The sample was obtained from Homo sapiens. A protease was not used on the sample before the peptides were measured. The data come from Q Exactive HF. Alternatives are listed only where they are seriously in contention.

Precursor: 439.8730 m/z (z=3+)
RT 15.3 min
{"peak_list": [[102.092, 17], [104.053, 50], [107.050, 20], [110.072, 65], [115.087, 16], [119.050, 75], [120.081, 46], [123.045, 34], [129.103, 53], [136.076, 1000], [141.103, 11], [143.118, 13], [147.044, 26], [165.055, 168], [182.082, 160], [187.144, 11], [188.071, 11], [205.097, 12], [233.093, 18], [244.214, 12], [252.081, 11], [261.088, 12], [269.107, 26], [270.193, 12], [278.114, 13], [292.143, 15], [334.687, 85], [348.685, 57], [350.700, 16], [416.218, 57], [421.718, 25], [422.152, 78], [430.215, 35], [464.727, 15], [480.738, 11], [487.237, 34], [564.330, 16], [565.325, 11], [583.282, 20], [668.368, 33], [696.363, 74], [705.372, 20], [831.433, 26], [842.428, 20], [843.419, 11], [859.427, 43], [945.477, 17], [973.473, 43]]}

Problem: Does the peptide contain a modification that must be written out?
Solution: No, none.

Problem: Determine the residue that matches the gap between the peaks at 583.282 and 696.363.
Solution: The distance between the peaks is 113.081, which fits the residue mass of leucine or isoleucine (L/I), 113.084.

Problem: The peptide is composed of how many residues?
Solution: It contains 10 residues.

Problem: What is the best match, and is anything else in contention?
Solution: MHRTGLYNYY, 0.99

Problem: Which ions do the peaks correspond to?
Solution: {"y1+ +Y": 182.082, "b2+ +MH": 269.107, "b5+ +RTG": 583.282, "b5++": 292.143, "b6+ +L": 696.363, "b6++": 348.685, "b7+ +Y": 859.427, "b7++": 430.215, "b8+ +N": 973.473, "b8++": 487.237, "a6+": 668.368, "a7+": 831.433, "a8+": 945.477, "int YN": 278.114, "immonium M": 104.053, "immonium H": 110.072, "immonium Y": 136.076}

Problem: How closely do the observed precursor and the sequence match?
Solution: Against the calculated m/z of 439.8730, the error is 0.0 ppm.

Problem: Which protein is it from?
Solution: Serpin H1 (SERPINH1, P50454), residues 237 to 246.

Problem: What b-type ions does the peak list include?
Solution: b2, b5, b6, b7 and b8.